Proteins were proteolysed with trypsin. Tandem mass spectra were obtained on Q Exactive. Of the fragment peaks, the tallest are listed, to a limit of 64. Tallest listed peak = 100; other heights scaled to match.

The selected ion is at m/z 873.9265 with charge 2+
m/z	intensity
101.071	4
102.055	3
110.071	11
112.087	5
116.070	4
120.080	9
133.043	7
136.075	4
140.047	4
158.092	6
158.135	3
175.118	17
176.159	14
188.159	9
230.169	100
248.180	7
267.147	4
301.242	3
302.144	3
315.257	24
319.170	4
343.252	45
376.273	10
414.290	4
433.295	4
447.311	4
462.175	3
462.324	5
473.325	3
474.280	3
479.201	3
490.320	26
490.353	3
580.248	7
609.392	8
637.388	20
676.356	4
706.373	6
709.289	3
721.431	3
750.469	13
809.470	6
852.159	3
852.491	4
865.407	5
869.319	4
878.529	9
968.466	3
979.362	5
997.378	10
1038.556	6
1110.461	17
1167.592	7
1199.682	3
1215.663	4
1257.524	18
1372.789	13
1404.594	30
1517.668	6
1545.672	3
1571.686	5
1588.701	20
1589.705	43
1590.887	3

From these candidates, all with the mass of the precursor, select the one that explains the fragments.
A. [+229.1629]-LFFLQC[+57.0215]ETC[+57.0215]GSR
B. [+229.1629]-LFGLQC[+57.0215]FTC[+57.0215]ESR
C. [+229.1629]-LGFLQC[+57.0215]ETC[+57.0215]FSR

Option A: [+229.1629]-LFFLQC[+57.0215]ETC[+57.0215]GSR.

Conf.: 0.99
Assignments:
175.118	y1
319.170	y3
479.201	y4
580.248	y5
709.289	y6
869.319	y7
997.378	y8
1110.461	y9
1257.524	y10
1404.594	y11
343.252	b1
490.320	b2
637.388	b3
750.469	b4
878.529	b5
1038.556	b6
1167.592	b7
158.092	y1-17
302.144	y3-17
462.175	y4-17
979.362	y8-18
315.257	a1
462.324	a2
609.392	a3
865.407	precursor-17^2
101.071	immonium Q
102.055	immonium E
112.087	immonium R-17
120.080	immonium F
133.043	immonium C(cam)
230.169	cleaved tag